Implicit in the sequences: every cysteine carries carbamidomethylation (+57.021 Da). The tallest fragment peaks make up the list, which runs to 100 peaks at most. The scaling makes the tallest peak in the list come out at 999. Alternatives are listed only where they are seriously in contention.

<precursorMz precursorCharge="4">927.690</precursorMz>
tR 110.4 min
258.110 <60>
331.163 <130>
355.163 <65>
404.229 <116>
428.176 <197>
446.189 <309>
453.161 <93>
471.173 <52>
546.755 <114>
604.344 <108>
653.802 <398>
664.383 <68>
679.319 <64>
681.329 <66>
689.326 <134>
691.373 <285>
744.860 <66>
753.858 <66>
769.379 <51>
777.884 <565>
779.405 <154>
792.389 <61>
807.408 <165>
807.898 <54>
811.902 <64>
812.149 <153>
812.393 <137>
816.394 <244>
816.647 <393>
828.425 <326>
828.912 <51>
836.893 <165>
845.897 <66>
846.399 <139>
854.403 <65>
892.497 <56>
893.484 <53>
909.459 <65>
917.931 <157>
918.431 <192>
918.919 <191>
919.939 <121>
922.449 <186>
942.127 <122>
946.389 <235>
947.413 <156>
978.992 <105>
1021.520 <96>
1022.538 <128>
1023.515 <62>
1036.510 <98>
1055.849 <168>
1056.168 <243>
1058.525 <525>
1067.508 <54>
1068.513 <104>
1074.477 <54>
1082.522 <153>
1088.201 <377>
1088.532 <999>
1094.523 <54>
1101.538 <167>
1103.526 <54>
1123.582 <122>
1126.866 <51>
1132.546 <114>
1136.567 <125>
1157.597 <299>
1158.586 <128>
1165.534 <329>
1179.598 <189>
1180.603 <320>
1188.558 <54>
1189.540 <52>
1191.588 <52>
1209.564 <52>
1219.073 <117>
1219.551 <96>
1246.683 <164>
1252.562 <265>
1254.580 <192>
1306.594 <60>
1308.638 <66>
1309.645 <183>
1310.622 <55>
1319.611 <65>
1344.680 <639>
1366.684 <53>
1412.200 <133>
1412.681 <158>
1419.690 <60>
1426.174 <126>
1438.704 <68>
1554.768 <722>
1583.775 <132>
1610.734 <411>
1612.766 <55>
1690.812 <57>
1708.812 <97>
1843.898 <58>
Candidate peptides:
#1 TQTDPPGSTPESTHTVDISTTPNWVETHSTVTQR (confidence 0.90)
Chemical formula: C156H243N45O60
Theoretical neutral mass: 3706.7347 Da
Bond coverage: 15 of 33
Protein: Mucin-16 (MUC16, Q8WXI7)
Residues: 8202-8235
Organism: Homo sapiens
Observed mass: 3706.731 Da
Order taken from the database: T1-T3, P6-T9, P10-H14, T15-V16, S19-T21, P22-W24, E26-T27, T30-V31, T32-R34
Marked peaks: [(331.163, "b3"), (404.229, "y3"), (428.176, "b4-18"), (446.189, "b4"), (604.344, "y5"), (691.373, "y6"), (769.379, "y13-17^2"), (777.884, "y13^2"), (828.425, "y7"), (922.449, "y16^2"), (978.992, "y17^2"), (1036.510, "y18^2"), (1055.849, "y29^3"), (1058.525, "y9"), (1088.201, "y30^3"), (1088.532, "y30^3 M+1"), (1136.567, "y20^2"), (1157.597, "y10"), (1412.200, "y25^2"), (1554.768, "y13"), (1843.898, "y16")]

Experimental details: The sample is from Homo sapiens. The protein sample was treated with trypsin for digestion. Note that fragmentation was by HCD.